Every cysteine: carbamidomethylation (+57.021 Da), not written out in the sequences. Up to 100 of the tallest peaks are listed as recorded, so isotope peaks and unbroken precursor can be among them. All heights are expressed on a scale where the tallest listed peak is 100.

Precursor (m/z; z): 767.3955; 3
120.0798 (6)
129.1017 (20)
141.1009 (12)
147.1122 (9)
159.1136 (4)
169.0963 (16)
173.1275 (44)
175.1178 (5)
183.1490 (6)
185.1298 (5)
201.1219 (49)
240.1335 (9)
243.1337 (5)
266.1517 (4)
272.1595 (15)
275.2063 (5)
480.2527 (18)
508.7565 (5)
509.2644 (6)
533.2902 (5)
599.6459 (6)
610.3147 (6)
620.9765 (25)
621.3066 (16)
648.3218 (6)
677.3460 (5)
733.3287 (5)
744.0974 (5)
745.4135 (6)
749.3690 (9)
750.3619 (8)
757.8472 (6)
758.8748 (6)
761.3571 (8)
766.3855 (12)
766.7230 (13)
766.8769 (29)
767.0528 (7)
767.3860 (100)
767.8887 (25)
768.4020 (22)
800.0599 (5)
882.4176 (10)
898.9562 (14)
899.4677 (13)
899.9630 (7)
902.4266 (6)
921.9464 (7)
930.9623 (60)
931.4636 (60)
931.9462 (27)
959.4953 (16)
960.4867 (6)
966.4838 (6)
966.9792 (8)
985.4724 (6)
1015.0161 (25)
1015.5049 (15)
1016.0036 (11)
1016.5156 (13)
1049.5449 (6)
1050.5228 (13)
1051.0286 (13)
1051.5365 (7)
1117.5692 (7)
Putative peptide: SIAPAPPM[Oxidation]LTSTTGPITDEEKK
Reliability: 99%
Mods: oxidation on M8
Calculated mass: 2299.1617 Da
Error: +1.3 ppm
Share of listed intensity explained: 58%
Cleavages seen: 12 of 21
Protein: Kinesin heavy chain (unc-116, P34540)
Protein's organism: Caenorhabditis elegans
Neutral mass: 2299.165 Da
Residues the ladder does not order: S1-I2, P6-T12, P15-I16
Peaks accounted for:
147.1122 y1
275.2063 y2
533.2902 y4
648.3218 y5
749.3690 y6
959.4953 y8
480.2527 y8 2+
508.7565 y9 2+
1117.5692 y10
930.9623 y17 2+
966.4838 y18 2+
1015.0161 y19 2+
1050.5228 y20 2+
201.1219 b2
272.1595 b3
129.1017 y1-H2O
921.9464 y17-H2O 2+
173.1275 a2
767.3860 precursor 3+
141.1009 internal-AP-CO
169.0963 internal-AP
240.1335 internal-APA
931.4636 y17 2+ isotope
966.9792 y18 2+ isotope
1051.0286 y20 2+ isotope
1051.5365 y20 2+ 2nd isotope

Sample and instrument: The material is from Caenorhabditis elegans. Recorded for this sample: material: embryos; treatment: heat stress (26 °C); extract: GFP-Trap immunoprecipitation. Digestion was done with trypsin. Run on Orbitrap Exploris 480, fragmented with HCD.